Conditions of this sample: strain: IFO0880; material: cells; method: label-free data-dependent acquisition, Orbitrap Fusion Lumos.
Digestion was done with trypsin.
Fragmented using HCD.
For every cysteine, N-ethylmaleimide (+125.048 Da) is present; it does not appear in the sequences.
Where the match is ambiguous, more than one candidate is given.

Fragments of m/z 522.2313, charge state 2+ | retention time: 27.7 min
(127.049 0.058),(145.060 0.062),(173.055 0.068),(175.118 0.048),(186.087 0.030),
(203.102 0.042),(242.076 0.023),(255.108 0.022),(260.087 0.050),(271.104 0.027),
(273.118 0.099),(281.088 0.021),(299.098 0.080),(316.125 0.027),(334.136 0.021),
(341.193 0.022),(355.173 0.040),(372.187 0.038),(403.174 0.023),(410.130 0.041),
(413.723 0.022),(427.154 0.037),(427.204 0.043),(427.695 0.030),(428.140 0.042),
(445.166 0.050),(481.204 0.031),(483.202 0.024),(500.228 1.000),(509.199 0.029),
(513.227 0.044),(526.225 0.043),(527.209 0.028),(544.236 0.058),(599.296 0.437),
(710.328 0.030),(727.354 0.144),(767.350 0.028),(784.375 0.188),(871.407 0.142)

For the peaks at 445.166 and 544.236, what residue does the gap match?
The gap amounts to 99.070; the matching residue is valine (V) at residue mass 99.068.

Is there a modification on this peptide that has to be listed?
Modifications to report: none.

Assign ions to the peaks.
mz,ion
175.118,y1
403.174,y2
500.228,y3
599.296,y4
727.354,y5
784.375,y6
871.407,y7
173.055,b2
260.087,b3
445.166,b5
544.236,b6
483.202,y3-NH3
710.328,y5-NH3
767.350,y6-NH3
427.204,y7-H2O^2+
427.695,y7-NH3^2+
242.076,b3-H2O
299.098,b4-H2O
427.154,b5-H2O
428.140,b5-NH3
526.225,b6-H2O
527.209,b6-NH3
145.060,a2
513.227,precursor-H2O^2+
186.087,internal-GQ
255.108,internal-SGQ-H2O
273.118,internal-SGQ
372.187,internal-SGQV

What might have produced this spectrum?
* GDSGQVPCR [99%]